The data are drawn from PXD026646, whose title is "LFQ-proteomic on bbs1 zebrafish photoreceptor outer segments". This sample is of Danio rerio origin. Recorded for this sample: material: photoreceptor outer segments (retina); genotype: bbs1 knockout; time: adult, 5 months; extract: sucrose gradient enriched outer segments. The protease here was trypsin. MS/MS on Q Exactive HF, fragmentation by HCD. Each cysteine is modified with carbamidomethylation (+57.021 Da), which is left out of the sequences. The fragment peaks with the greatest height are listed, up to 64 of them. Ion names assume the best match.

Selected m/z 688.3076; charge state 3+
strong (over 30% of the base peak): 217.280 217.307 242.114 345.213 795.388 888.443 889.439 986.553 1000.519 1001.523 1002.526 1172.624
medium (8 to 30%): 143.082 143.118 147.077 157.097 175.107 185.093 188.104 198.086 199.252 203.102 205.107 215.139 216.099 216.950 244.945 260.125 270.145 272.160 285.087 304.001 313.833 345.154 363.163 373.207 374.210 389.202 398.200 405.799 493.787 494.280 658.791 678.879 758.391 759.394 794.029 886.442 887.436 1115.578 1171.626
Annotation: a2 at 188.104, b2-H2O at 198.086, b2 at 216.099, b3-H2O at 345.154, b3 at 363.163, y6++ at 398.200, y6 at 795.388
Interpretation: NTFWDVDGSM[Oxidation]VPAEWHR - weak
Precursor neutral mass: 2061.901 Da